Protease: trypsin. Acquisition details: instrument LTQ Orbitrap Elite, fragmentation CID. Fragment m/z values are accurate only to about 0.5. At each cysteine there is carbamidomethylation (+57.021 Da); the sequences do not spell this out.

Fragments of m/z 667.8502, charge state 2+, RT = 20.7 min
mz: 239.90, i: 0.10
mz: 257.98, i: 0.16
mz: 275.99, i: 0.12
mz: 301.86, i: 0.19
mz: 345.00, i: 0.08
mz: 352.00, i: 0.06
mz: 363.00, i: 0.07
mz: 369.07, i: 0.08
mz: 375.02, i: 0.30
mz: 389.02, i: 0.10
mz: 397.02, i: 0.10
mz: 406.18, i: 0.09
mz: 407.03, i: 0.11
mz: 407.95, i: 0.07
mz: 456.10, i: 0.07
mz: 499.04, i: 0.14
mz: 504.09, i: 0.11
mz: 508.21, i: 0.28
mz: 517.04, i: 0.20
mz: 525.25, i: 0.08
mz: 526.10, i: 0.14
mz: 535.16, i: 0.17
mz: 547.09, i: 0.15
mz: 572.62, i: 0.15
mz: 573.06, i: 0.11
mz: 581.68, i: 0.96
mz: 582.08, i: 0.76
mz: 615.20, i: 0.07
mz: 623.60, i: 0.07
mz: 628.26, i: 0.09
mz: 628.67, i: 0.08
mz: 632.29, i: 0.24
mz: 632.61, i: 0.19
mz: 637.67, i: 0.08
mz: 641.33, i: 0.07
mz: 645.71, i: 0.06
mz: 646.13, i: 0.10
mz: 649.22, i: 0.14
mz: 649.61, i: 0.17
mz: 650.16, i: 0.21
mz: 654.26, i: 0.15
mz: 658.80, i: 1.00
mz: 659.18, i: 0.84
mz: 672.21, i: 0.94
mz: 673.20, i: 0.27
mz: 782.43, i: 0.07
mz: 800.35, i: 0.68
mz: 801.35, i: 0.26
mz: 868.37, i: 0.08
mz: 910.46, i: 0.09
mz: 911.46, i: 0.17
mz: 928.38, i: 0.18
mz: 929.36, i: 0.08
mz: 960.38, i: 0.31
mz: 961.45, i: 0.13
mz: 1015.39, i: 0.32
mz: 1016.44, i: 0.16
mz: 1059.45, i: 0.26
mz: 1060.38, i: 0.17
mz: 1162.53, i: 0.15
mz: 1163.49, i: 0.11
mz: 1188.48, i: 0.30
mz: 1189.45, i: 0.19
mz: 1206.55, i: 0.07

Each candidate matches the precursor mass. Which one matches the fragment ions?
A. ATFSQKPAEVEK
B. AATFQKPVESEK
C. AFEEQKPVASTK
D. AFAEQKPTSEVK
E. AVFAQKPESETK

A: ATFSQKPAEVEK.

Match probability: 0.99
Annotated peaks: 275.99 (y2), 375.02 (y3), 504.09 (y4), 672.21 (y6), 800.35 (y7), 928.38 (y8), 1015.39 (y9), 508.21 (y9(2+)), 1162.53 (y10), 581.68 (y10(2+)), 632.29 (y11(2+)), 407.03 (b4), 535.16 (b5), 960.38 (b9), 1059.45 (b10), 1188.48 (b11), 654.26 (y6-H2O), 782.43 (y7-H2O), 389.02 (b4-H2O), 646.13 (b6-NH3), 658.80 (p-H2O(2+)), 673.20 (y6 iso1), 801.35 (y7 iso1), 929.36 (y8 iso1), 961.45 (b9 iso1), 1016.44 (y9 iso1), 1060.38 (b10 iso1), 1163.49 (y10 iso1), 1189.45 (b11 iso1)